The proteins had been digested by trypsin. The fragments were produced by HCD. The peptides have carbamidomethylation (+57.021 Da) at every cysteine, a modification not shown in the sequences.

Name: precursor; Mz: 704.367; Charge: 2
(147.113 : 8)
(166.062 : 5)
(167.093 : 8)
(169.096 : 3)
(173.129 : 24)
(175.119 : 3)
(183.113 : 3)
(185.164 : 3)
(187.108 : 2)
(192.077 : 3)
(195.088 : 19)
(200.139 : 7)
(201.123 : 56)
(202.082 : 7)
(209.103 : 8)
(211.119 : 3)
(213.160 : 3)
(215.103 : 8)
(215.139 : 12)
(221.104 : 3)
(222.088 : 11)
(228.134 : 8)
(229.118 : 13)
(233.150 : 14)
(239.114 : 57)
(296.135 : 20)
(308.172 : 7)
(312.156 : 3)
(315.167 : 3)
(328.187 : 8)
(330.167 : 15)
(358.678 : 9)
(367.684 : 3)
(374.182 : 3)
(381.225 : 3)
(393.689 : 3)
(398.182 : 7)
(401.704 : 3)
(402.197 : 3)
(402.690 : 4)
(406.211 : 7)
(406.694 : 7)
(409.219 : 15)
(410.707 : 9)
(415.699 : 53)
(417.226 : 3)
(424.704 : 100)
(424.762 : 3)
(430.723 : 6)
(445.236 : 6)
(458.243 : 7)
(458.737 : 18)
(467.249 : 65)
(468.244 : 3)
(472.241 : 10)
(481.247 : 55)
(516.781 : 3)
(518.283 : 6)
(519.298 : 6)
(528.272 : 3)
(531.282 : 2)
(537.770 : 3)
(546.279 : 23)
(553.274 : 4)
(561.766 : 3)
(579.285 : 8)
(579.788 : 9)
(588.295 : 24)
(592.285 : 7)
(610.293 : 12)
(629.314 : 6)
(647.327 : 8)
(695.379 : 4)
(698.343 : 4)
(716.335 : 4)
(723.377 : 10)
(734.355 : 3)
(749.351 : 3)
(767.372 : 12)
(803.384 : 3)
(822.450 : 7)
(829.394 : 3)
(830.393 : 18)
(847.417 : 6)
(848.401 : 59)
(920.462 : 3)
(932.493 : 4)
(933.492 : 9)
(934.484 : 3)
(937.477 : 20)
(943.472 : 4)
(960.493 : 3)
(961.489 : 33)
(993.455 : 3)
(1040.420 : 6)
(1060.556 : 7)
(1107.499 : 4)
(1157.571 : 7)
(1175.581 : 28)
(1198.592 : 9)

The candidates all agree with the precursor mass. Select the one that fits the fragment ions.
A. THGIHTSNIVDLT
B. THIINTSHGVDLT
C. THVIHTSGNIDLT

A

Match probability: 0.99
Peak annotations:
m/z 167.093: int. HG-CO
m/z 185.164: int. IV-CO
m/z 187.108: int. VD-CO
m/z 195.088: int. HG
m/z 200.139: int. NI-CO
m/z 201.123: int. DL-CO
m/z 202.082: int. SN
m/z 211.119: a2+
m/z 213.160: int. IV
m/z 215.103: int. VD
m/z 215.139: y2-H2O+
m/z 221.104: b2-H2O+
m/z 228.134: int. NI
m/z 229.118: int. DL
m/z 233.150: y2+
m/z 239.114: b2+
m/z 296.135: b3+
m/z 308.172: int. HGI
m/z 315.167: int. SNI
m/z 328.187: int. IVD
m/z 330.167: y3-H2O+
m/z 358.678: b7-H2O++
m/z 367.684: b7++
m/z 381.225: a4+
m/z 409.219: b4+
m/z 415.699: b8-H2O++
m/z 424.704: b8++
m/z 472.241: b9-H2O++
m/z 481.247: b9++
m/z 518.283: a5+
m/z 528.272: b5-H2O+
m/z 546.279: b5+
m/z 579.285: b11-H2O++
m/z 579.788: b11-H2O++ iso1
m/z 588.295: b11++
m/z 629.314: b6-H2O+
m/z 647.327: b6+
m/z 734.355: b7+
m/z 830.393: b8-H2O+
m/z 848.401: b8+
m/z 933.492: a9+
m/z 943.472: b9-H2O+
m/z 961.489: b9+
m/z 1060.556: b10+
m/z 1157.571: b11-H2O+
m/z 1175.581: b11+